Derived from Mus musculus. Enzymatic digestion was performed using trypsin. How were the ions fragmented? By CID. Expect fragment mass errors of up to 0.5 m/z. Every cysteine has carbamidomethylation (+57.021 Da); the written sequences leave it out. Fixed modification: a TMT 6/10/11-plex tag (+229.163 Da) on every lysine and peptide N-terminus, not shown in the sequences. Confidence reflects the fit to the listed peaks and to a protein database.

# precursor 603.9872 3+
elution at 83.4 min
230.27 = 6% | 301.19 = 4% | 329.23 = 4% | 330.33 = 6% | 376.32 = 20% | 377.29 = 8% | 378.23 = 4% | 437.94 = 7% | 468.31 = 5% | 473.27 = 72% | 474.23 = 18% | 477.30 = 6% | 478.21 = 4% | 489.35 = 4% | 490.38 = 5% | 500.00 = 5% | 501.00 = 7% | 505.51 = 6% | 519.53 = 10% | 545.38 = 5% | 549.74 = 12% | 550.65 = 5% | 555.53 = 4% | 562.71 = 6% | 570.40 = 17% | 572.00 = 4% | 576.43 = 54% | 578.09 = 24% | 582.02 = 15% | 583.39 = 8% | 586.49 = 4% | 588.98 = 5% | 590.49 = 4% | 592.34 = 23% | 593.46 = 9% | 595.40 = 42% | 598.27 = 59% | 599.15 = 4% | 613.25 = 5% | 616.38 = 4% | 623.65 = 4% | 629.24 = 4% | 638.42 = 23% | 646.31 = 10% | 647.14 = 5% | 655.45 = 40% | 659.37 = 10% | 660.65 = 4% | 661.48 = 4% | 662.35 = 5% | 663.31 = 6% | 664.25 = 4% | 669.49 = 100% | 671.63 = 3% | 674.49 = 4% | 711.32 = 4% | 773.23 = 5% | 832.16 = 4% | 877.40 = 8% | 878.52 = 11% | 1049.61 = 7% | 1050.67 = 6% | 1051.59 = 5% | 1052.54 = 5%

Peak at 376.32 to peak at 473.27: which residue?
Observed 96.95, residue mass 97.05, matched to proline (P).

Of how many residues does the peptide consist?
Residues: 10.

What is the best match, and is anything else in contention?
THWGYYNWPK
Confidence: 99%
Next best: n/a

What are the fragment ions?
mz,ion
376.32,y(1)
437.94,b(5)²⁺
468.31,b(2)
473.27,y(2)
474.23,y(2)+i
519.53,b(6)²⁺
576.43,b(7)²⁺
598.27,parent-H2O³⁺
659.37,y(3)
669.49,b(8)²⁺
711.32,b(4)

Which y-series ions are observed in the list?
y1, y2 and y3.

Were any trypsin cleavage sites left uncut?
No missed cleavages.

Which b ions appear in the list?
b2, b4, b5, b6, b7 and b8.

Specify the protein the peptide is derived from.
Proteasome activator complex subunit 4 (Psme4, Q5SSW2), residues 1272 to 1281.